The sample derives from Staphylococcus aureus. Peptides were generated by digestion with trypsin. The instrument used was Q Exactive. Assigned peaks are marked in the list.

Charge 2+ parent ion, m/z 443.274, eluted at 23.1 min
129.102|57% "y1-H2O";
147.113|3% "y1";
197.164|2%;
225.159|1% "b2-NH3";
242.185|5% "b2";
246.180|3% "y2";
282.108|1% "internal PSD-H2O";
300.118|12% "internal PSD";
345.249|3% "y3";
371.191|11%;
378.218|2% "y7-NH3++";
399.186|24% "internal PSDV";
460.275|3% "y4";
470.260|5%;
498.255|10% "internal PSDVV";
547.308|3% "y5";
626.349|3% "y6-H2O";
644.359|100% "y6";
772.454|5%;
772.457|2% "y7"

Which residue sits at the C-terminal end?
K = lysine.

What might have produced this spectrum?
IKPSDVVK, very high

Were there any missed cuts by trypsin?
Missed sites: 0.